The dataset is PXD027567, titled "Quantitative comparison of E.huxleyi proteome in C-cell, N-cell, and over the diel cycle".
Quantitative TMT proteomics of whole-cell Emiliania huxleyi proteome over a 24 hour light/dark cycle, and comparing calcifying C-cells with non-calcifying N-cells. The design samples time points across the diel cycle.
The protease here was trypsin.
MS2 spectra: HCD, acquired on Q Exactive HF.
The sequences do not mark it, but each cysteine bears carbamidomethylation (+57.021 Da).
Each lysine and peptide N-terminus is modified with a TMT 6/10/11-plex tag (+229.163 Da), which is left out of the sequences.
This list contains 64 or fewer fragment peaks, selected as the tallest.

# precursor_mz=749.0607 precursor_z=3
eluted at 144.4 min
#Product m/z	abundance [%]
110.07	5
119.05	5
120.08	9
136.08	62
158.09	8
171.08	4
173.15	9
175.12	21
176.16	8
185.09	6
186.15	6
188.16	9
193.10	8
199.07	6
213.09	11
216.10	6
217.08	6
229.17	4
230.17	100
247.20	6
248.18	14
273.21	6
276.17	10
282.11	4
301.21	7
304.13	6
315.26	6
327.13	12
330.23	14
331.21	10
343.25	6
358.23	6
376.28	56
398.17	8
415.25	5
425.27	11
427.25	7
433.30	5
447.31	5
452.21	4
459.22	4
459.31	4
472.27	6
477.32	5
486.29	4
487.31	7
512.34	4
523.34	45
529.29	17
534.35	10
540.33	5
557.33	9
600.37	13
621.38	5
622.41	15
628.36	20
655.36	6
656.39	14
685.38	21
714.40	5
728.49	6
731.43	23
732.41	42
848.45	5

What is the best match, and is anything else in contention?
- GANGVGYTNYPDNAVFK [99%]

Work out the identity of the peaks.
376.28 y1+; 523.34 y2+; 622.41 y3+; 358.23 b2+; 472.27 b3+; 529.29 b4+; 628.36 b5+; 685.38 b6+; 848.45 b7+; 330.23 a2+; 600.37 a5+; 327.13 int PDN; 398.17 int PDNA; 120.08 immonium F; 136.08 immonium Y; 230.17 cleaved tag
Probably co-isolated: ANAAVIPALAK (2+, m/z 748.98): 415.25 b2+; 447.31 y2+; 486.29 b3+; 557.33 b4+; 656.39 b5+; 728.49 y5+